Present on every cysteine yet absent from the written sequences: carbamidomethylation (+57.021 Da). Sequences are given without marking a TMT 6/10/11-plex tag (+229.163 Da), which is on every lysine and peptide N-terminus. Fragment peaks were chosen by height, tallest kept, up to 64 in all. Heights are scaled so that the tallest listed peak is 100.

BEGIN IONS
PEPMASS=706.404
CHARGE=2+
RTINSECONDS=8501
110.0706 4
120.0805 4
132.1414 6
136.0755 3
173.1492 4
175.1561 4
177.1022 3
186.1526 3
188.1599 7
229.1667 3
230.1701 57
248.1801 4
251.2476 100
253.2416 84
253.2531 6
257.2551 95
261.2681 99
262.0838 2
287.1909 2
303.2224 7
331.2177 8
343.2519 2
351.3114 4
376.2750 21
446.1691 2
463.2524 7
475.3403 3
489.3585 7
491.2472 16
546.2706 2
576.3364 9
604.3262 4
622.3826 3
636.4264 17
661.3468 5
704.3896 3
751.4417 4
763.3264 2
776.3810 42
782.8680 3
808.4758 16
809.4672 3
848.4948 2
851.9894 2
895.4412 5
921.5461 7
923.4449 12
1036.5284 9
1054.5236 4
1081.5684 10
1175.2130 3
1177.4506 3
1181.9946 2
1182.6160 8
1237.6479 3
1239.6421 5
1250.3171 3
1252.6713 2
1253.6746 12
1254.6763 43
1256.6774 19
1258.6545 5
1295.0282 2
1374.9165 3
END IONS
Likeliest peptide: TCIGDFLK
Chance of being right: 0.99
Molecular formula: C58[13C]8H108N12[15N]2O17S; Calculated mass: 1410.7947 Da; Explained intensity: 30%; Backbone bonds with an ion: 7 of 7; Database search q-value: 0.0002; Measured neutral mass: 1410.793 Da; Order not fixed by the main ion series: none
Annotation:
120.0805	immonium F
230.1701	tag ion
303.2224	a(1)+
331.2177	b(1)+
376.2750	y(1)+
446.1691	internal CIGD
463.2524	a(2)+
489.3585	y(2)+
491.2472	b(2)+
576.3364	a(3)+
604.3262	b(3)+
636.4264	y(3)+
661.3468	b(4)+
776.3810	b(5)+
808.4758	y(5)+
921.5461	y(6)+
923.4449	b(6)+
1036.5284	b(7)+

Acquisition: Sample organism: Mytilus galloprovincialis. Sample details: run type: fraction series; material: gills; mixed conditions: control, solvent control (acetone) and TDCPP 10 µg/L at 7 and 28 days; extract: high pH reversed-phase peptide fraction; fraction: fraction 6. For digestion, trypsin was used. Mass spectrometer used: LTQ Orbitrap Elite.